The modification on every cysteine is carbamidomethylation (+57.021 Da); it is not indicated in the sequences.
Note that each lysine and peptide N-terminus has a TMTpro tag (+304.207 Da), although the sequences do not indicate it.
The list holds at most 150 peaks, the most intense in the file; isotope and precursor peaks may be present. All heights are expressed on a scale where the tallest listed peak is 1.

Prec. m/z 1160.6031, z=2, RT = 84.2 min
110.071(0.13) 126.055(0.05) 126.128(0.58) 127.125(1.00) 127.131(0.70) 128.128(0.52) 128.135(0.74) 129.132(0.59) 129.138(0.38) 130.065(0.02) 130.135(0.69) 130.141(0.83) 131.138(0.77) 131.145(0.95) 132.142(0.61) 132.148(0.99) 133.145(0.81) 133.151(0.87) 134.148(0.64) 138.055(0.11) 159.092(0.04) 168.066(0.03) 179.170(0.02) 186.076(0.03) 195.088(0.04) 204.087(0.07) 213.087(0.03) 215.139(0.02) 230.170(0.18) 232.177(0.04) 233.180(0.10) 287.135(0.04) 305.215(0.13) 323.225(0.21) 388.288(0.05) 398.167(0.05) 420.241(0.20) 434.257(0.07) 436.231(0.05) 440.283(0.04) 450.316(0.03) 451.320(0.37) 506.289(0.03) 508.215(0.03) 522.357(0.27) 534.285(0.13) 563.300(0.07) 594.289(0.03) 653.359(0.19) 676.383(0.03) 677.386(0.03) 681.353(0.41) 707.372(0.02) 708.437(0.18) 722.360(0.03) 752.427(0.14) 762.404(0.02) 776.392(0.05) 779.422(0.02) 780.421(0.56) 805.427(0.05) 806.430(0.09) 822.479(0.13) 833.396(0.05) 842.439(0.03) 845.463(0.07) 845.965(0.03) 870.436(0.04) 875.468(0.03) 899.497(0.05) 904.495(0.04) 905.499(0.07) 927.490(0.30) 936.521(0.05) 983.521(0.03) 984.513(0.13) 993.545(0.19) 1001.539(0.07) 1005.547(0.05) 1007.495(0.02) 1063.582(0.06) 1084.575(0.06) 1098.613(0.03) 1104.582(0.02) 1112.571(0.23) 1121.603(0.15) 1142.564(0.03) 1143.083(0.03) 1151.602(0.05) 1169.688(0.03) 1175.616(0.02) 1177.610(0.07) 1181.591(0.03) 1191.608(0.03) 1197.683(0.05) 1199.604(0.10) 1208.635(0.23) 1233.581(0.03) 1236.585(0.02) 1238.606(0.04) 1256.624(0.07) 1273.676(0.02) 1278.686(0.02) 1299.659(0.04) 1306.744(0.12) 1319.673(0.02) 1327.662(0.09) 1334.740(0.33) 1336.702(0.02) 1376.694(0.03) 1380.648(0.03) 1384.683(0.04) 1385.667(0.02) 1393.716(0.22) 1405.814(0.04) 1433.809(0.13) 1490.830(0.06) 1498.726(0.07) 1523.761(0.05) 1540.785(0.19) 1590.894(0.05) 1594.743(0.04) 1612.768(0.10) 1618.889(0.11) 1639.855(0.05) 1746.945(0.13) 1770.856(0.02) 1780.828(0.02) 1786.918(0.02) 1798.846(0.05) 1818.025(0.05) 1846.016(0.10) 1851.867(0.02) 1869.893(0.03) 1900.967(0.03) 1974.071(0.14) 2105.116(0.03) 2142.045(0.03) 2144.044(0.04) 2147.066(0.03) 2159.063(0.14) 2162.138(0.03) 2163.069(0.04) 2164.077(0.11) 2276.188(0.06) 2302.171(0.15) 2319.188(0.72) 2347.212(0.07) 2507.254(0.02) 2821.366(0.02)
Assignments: 451.320 is y(1)+ +K | 522.357 is y(2)+ +A | 708.437 is y(3)+ +W | 822.479 is y(4)+ +N | 936.521 is y(5)+ +N | 993.545 is y(6)+ +G | 1121.603 is y(8)+ +GA | 1208.635 is y(9)+ +S | 1336.702 is y(10)+ +Q | 1393.716 is y(11)+ +G | 1540.785 is y(12)+ +F | 1639.855 is y(13)+ +V | 1786.918 is y(14)+ +F | 1900.967 is y(15)+ +N | 420.241 is b(1)+ +D | 534.285 is b(2)+ +N | 681.353 is b(3)+ +F | 780.421 is b(4)+ +V | 927.490 is b(5)+ +F | 984.513 is b(6)+ +G | 1112.571 is b(7)+ +Q | 1199.604 is b(8)+ +S | 1256.624 is b(9)+ +G | 1327.662 is b(10)+ +A | 1384.683 is b(11)+ +G | 1498.726 is b(12)+ +N | 1612.768 is b(13)+ +N | 1798.846 is b(14)+ +W | 1869.893 is b(15)+ +A | 1104.582 is y(8)-NH3+ | 1191.608 is y(9)-NH3+ | 1319.673 is y(10)-NH3+ | 1376.694 is y(11)-NH3+ | 1523.761 is y(12)-NH3+ | 1181.591 is b(8)-H2O+ | 1238.606 is b(9)-H2O+ | 1780.828 is b(14)-H2O+ | 1851.867 is b(15)-H2O+ | 506.289 is a(2)+ | 653.359 is a(3)+ | 752.427 is a(4)+ | 899.497 is a(5)+ | 1084.575 is a(7)+ | 1299.659 is a(10)+ | 1770.856 is a(14)+ | 1151.602 is precursor-H2O++ | 159.092 is Imm-W | 305.215 is intact tag | 126.128 is tag reporter | 127.125 is tag reporter | 127.131 is tag reporter | 128.128 is tag reporter | 128.135 is tag reporter | 129.132 is tag reporter | 129.138 is tag reporter | 130.135 is tag reporter | 130.141 is tag reporter | 131.138 is tag reporter | 131.145 is tag reporter | 132.142 is tag reporter | 132.148 is tag reporter | 133.145 is tag reporter | 133.151 is tag reporter | 134.148 is tag reporter
Best hit: DNFVFGQSGAGNNWAK (99%)
Mass error: +1.0 ppm
Matched intensity: 75%
Bonds covered: 15 of 15
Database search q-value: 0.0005
Neutral mass: 2319.192 Da
Peptide ends: one end was not made by the enzyme
Order not fixed by the main ion series: none

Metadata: The sample was prepared from Rattus norvegicus. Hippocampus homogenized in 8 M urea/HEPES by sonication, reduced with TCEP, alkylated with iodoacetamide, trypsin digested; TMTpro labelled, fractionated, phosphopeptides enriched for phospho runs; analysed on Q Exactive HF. Digestion was done with trypsin. Instrument used: Q Exactive HF.